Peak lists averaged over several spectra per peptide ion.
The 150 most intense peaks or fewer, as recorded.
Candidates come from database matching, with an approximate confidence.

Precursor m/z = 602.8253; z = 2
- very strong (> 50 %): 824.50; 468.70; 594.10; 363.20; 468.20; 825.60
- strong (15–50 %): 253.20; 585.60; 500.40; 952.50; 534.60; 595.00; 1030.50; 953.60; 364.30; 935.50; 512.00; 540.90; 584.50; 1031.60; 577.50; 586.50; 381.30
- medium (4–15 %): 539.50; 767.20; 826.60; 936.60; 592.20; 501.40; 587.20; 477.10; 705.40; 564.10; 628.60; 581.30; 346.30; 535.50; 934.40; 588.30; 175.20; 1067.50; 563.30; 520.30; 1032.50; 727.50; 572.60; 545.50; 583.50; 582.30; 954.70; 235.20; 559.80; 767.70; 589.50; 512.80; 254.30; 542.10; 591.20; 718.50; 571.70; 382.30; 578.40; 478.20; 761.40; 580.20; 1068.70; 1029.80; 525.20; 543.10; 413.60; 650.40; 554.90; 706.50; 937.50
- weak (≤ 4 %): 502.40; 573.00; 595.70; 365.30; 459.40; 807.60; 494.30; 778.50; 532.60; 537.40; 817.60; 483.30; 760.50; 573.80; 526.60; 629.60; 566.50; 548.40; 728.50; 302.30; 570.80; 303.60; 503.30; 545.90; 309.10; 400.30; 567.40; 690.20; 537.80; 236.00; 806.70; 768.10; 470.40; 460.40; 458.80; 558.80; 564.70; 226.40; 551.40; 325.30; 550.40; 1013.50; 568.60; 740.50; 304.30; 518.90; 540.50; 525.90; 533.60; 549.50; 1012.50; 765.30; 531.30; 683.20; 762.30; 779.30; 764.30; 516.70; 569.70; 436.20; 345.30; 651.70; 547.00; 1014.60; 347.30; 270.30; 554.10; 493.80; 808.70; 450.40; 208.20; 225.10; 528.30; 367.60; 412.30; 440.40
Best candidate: HDQPVKPLDR [very high, 99%]
Modified residues: none
Formula: C52H85N17O16
Calculated mass: 1203.6360 Da
Bond coverage: 7 of 9
Fragment matches:
175.20  y1
500.40  y4
628.60  y5
727.50  y6
824.50  y7
952.50  y8
477.10  y8 2+
1067.50  y9
534.60  y9 2+
253.20  b2
381.30  b3
577.50  b5
705.40  b6
1030.50  b9
235.20  b2-H2O
363.20  b3-H2O
594.10  prec-H2O 2+
382.30  b3 isotope
501.40  y4 isotope
578.40  b5 isotope
629.60  y5 isotope
706.50  b6 isotope
728.50  y6 isotope
825.60  y7 isotope
953.60  y8 isotope
1031.60  b9 isotope
1068.70  y9 isotope

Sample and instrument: The sample derives from Rattus norvegicus. Fragmentation method: CID. Expect fragment mass errors of up to 0.5 m/z.